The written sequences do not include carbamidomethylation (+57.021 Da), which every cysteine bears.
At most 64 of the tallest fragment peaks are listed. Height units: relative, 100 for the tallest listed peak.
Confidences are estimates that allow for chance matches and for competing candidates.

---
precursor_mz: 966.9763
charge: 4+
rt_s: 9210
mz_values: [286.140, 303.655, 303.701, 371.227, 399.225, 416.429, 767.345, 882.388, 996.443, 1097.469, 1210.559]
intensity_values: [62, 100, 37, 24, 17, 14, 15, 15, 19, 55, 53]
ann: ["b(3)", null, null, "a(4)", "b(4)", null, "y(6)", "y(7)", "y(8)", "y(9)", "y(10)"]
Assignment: AVDILYNEMGETFAPLKTWSQFILTNDTDFEQK, probability 0.60; else something else, probability 0.40
Neutral mass: 3863.876 Da

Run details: organism=Streptococcus mutans serotype C. The sample: material: cytoplasmic membrane; medium: Terleckyj defined medium; genotype: wild type. The proteins had been digested by trypsin. What were the spectra measured on? Q Exactive HF.